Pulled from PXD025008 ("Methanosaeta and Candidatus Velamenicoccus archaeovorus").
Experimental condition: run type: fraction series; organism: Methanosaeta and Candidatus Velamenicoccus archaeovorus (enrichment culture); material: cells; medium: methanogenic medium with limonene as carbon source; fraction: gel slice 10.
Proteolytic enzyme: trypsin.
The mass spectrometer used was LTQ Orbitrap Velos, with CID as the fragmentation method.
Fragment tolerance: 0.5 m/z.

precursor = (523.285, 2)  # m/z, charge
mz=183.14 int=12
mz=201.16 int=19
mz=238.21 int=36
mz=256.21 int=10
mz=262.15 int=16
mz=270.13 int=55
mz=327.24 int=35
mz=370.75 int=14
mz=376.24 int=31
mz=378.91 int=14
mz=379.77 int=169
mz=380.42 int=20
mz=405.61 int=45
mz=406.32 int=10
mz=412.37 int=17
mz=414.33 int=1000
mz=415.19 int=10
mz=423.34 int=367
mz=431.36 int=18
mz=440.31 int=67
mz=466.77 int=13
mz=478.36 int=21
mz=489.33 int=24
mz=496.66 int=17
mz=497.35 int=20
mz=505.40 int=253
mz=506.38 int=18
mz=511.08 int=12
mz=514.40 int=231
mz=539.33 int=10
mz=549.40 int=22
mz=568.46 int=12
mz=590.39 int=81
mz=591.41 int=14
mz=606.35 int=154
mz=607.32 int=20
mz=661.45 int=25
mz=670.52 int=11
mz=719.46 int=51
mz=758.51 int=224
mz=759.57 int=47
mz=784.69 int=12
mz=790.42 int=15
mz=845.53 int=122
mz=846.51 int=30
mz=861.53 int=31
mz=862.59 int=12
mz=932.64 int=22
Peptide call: IAAALGATDSR
Certainty: 0.99
Other possibilities: none close
Elemental formula: C43H76N14O16
Matched intensity: 32%
Bonds covered: 6 of 10
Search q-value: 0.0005
Neutral mass: 1044.555 Da
Identified fragments: 478.36 is y4; 549.40 is y5; 606.35 is y6; 719.46 is y7; 861.53 is y9; 932.64 is y10; 327.24 is b4; 440.31 is b5; 497.35 is b6; 568.46 is b7; 238.21 is b3-H2O; 423.34 is b5-NH3; 514.40 is p-H2O²⁺; 607.32 is y6 13C; 862.59 is y9 13C